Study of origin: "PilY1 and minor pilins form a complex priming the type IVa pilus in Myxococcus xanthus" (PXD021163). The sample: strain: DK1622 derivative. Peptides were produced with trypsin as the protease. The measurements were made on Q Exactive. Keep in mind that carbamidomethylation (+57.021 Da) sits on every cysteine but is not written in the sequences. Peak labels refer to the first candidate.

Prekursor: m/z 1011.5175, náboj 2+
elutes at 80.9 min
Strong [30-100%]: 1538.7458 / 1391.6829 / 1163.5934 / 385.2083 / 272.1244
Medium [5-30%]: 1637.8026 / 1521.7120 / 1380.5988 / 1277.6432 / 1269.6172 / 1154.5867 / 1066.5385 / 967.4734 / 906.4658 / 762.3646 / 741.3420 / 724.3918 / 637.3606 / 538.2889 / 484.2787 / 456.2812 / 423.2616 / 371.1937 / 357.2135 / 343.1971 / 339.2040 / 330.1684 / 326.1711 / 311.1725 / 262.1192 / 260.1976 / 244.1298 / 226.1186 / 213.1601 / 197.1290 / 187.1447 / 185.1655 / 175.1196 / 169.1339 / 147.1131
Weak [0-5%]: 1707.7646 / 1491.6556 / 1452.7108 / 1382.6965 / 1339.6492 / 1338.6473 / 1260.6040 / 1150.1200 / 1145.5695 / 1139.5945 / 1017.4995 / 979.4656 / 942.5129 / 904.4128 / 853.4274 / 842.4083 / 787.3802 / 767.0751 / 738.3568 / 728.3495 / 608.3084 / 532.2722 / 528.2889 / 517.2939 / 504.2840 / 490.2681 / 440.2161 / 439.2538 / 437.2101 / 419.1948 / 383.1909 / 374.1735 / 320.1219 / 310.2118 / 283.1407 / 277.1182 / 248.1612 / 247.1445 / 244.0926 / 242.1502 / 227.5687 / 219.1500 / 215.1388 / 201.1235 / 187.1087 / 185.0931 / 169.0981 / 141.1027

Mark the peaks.
y1 +K: 147.1131
y2 +I: 260.1976
y3 +Y: 423.2616
y4 +D: 538.2889
y5 +V: 637.3606
y6 +S: 724.3918
y7 +E: 853.4274
y8 +N: 967.4734
y9 +V: 1066.5385
y10 +P: 1163.5934
y11 +N: 1277.6432
y12 +N: 1391.6829
y13 +F: 1538.7458
y14 +V: 1637.8026
b3 +GDV: 272.1244
b4 +I: 385.2083
b5 +V: 484.2787
y10-H2O: 1145.5695
y11-NH3: 1260.6040
y13-NH3: 1521.7120
b8-NH3: 842.4083
a3: 244.1298
a4: 357.2135
a5: 456.2812
SV-H2O internal: 169.0981
PV-CO internal: 169.1339
VI-CO internal: 185.1655
SV internal: 187.1087
PV internal: 197.1290
VI internal: 213.1601
VF-CO internal: 219.1500
NE internal: 244.0926
VF internal: 247.1445
FN internal: 262.1192
NPV internal: 311.1725
PVNE internal: 440.2161

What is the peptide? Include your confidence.
GDVIVFNNPVNESVDYIK, very strong

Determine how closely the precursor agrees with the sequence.
That is an error of +4.9 ppm, since the calculated m/z is 1011.5126.

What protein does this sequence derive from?
Signal peptidase I (lepB, Q1D6M0), residues 248 to 265.

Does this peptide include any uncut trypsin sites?
Missed sites: 0.